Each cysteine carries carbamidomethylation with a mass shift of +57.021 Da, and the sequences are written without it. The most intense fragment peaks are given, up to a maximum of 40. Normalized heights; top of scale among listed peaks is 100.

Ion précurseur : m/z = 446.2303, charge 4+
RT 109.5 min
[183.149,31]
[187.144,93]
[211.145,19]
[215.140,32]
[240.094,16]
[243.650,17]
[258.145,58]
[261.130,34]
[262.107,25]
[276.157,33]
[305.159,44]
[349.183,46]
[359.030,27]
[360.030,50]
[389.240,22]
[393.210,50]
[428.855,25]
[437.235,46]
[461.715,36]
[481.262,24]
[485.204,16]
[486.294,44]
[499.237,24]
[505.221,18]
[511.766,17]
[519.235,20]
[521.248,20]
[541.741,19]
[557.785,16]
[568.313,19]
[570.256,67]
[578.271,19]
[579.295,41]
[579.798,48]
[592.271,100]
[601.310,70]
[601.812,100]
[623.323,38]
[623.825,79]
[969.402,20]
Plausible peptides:
#1 TIAELVEQFNLPIEK with a calcium ion in place of two protons (+37.947 Da) (unlocalised) (tentative)
Observed mass: 1780.892 Da
Peak assignments: y2 = 276.157, y3 = 389.240, y4 = 486.294, y4^2+ = 243.650, y9^2+ = 578.271, b2 = 215.140, y2-18 = 258.145, a2 = 187.144

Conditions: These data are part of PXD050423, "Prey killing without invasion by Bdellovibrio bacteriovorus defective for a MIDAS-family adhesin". Digestion of the proteins employed trypsin. Acquisition: HCD on Q Exactive.